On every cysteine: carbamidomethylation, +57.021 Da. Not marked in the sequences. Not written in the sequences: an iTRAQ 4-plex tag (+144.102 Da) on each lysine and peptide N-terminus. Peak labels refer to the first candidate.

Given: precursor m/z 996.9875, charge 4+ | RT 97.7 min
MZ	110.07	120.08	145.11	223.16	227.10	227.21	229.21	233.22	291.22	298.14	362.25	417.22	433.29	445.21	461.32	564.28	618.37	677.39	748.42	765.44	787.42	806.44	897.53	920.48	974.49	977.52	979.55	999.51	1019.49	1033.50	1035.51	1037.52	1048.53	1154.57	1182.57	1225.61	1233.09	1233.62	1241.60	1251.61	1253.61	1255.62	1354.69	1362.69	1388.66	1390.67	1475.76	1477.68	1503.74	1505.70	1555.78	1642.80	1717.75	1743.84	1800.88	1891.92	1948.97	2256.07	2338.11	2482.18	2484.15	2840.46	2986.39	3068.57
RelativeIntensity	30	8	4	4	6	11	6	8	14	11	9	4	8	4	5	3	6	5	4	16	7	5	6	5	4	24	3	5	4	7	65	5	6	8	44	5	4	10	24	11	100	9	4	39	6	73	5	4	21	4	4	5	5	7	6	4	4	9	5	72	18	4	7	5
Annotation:
y1	291.22
y2	362.25
y3	433.29
y5	618.37
y6	765.44
y8	999.51
y12	1255.62
y13	1354.69
y15	1555.78
y16	1642.80
y17	1743.84
y19^2	1019.49
y21	2256.07
y23	2482.18
y23^2	1241.60
b3	677.39
b4	806.44
b5	920.48
b6	1035.51
b7	1182.57
b8	1253.61
b9	1390.67
b10	1503.74
b13	1800.88
b14^2	974.49
y6-NH3	748.42
y23-NH3^2	1233.09
a7	1154.57
a8	1225.61
a10	1475.76
int PE	227.10
int PEA	298.14
int PEAF	445.21
immonium H	110.07
immonium F	120.08
tag ion	145.11
Candidate: MKEENDFAHIPEAFFFTSSNVGGAAPDFGQAAK + a sodium ion in place of a proton (+21.982 Da) (site open)
Confidence: very likely, 90%

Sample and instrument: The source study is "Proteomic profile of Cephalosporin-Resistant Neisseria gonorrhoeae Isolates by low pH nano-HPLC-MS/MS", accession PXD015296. The analysed material came from Neisseria gonorrhoeae. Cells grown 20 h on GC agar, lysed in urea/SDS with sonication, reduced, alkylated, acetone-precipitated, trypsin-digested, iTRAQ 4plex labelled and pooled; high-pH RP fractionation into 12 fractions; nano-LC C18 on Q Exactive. Experimental condition: material: cells; medium: GC agar; time: 20 h growth; extract: whole-cell lysate, tryptic peptides; itraq channels: reference strain ATCC 49226 (114) and three cephalosporin-resistant clinical isolates (115, 116, 117). Protein cleavage by trypsin. Analysis was carried out on Q Exactive.